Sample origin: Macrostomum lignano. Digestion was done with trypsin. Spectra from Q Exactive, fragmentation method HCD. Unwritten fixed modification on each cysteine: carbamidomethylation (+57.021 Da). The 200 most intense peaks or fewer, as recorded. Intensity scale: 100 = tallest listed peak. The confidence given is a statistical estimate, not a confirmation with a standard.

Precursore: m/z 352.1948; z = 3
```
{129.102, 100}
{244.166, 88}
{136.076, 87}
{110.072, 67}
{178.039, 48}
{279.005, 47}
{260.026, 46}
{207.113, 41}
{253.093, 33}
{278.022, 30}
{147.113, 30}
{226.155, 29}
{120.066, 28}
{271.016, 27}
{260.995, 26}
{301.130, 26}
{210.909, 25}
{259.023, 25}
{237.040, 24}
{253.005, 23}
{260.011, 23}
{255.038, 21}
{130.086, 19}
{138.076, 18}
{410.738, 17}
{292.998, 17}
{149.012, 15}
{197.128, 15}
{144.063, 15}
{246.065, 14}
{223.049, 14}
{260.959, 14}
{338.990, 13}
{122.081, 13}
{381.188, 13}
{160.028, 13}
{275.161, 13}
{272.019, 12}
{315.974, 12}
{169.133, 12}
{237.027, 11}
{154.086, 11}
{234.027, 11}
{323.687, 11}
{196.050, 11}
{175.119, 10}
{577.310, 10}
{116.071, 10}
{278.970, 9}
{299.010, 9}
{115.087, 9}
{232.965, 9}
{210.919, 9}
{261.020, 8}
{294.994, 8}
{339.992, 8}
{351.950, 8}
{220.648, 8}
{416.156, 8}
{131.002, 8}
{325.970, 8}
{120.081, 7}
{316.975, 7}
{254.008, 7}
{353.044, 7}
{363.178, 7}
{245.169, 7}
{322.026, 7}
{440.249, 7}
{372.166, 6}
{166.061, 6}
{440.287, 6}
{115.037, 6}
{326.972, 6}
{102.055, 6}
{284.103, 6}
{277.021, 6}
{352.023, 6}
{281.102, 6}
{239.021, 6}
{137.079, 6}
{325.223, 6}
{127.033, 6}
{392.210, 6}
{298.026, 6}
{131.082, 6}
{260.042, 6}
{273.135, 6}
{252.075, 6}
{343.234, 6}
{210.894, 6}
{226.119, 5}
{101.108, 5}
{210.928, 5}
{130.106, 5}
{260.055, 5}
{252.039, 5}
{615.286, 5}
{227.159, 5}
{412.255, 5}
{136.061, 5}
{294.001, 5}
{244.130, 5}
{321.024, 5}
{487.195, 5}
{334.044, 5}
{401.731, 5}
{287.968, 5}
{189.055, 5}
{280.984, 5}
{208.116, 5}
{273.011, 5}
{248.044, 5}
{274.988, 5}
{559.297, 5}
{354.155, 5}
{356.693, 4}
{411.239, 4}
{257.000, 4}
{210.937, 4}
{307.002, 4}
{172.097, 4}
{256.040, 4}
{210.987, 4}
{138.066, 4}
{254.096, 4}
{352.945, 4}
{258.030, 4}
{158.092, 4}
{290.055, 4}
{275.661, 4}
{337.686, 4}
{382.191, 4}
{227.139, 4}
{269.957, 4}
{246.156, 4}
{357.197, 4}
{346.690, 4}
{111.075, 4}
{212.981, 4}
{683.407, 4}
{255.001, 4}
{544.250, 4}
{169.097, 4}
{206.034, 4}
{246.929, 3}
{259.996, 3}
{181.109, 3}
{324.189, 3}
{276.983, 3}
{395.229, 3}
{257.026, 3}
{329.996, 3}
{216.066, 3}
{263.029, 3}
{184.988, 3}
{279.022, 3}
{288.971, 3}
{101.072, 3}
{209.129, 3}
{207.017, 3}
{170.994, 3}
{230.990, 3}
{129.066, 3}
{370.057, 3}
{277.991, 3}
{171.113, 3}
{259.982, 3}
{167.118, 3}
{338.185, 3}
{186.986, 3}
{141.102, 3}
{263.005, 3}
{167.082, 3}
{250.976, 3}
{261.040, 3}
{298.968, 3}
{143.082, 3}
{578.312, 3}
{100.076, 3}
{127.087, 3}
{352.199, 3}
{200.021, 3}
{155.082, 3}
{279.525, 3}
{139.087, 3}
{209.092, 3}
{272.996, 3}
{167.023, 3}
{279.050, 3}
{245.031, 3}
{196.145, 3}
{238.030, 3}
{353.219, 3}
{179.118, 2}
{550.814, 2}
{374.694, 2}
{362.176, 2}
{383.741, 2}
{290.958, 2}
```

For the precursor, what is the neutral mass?
1053.563 Da, calculated as (m/z − 1.00728) × 3.

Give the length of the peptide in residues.
Peptide length = 9 residues.

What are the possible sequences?
AYHDKPVPK
Probability: 0.99

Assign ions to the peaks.
129.10,y1-H2O
244.17,y2
136.08,immonium Y
110.07,immonium H
207.11,a2
147.11,y1
226.16,y2-H2O
130.09,y1-NH3
410.74,y7++
381.19,HDK internal
220.65,y4++
416.16,YHD internal
245.17,y2 iso1
440.25,DKPV internal
372.17,b3
440.29,y4
137.08,immonium Y iso1
325.22,y3-H2O
343.23,y3
101.11,immonium K
130.11,y1-H2O iso1
615.29,b5
227.16,y2-H2O iso1
487.20,b4
401.73,y7-H2O++
208.12,a2 iso1
354.16,b3-H2O
411.24,y7++ iso1
382.19,HDK internal iso1
227.14,y2-NH3
111.08,immonium H iso1
683.41,y6
544.25,YHDK internal

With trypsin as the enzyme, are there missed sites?
Count: 0.